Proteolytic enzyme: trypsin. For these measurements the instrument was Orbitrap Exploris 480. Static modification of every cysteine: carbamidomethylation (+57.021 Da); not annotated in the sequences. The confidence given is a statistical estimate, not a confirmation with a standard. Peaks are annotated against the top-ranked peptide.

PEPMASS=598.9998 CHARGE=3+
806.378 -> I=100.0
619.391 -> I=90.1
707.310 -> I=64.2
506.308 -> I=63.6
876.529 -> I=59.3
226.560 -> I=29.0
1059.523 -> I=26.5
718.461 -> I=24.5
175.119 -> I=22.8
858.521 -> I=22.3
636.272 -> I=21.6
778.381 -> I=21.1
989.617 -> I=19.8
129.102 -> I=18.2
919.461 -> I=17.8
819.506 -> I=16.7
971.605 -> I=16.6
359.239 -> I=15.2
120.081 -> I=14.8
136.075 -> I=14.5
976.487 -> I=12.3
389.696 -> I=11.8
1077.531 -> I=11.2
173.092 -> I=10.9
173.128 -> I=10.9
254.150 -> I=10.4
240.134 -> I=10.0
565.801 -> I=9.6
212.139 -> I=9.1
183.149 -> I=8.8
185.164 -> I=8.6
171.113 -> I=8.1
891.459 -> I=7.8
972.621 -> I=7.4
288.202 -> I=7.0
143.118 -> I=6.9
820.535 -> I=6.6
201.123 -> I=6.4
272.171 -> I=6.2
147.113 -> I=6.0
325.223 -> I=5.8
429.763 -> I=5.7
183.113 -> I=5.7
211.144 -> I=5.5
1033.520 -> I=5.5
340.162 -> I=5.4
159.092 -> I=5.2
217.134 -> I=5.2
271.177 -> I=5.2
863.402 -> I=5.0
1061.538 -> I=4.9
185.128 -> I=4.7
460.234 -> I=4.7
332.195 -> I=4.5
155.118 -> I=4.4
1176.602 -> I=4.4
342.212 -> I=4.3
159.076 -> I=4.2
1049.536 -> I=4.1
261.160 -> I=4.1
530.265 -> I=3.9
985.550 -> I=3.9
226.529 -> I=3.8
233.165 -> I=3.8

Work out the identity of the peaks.
175.119: y1 +R; 288.202: y2 +L; 359.239: y3 +A; 506.308: y4 +F; 619.391: y5 +L; 718.461: y6 +V; 819.506: y7 +T; 876.529: y8 +G; 989.617: y9 +L; 636.272: b5; 707.310: b6 +A; 806.378: b7 +V; 919.461: b8 +L; 460.234: b8^2; 976.487: b9 +G; 1077.531: b10 +T; 1176.602: b11 +V; 271.177: y2-NH3; 342.212: y3-NH3; 858.521: y8-H2O; 429.763: y8-H2O^2; 971.605: y9-H2O; 1059.523: b10-H2O; 530.265: b10-H2O^2; 778.381: a7; 1049.536: a10; 143.118: internal-AV-CO; 159.076: internal-GT; 171.113: internal-AV; 173.128: internal-TV-CO; 183.113: internal-TV-H2O; 185.128: internal-AL; 201.123: internal-TV; 233.165: internal-LF-CO; 261.160: internal-LF; 332.195: internal-LFA; 120.081: immonium F; 136.075: immonium Y

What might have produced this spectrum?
{"SNRYDAVLGTVLFALR": 0.99}